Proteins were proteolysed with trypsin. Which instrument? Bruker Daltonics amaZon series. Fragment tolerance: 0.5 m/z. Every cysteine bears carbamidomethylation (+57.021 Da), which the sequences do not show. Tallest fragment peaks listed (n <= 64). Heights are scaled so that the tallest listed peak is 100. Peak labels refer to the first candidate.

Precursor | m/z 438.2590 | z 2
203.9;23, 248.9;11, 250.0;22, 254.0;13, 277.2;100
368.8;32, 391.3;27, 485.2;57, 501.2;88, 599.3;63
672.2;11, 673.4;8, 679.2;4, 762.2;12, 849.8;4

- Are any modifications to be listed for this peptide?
  No, there is none to report.

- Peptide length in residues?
  The peptide has 8 residues.

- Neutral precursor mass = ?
  874.503 Da, found by subtracting 1.00728 from the m/z and multiplying the difference by 2.

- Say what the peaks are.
  277.2 = b2, 599.3 = y6, 485.2 = y5, 391.3 = b3, 203.9 = y2, 762.2 = y7, 672.2 = b6, 248.9 = a2

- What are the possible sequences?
  IYNPLAGK - confident, 99%

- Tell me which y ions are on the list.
  y2, y5, y6 and y7.

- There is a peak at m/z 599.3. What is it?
  m/z 599.3 is y6: the last 6 residues (NPLAGK), charge 1+.

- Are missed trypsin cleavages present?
  No missed cleavages.

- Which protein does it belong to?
  Uncharacterized protein (dsmv_2412, S7V0X4), residues 93 to 100.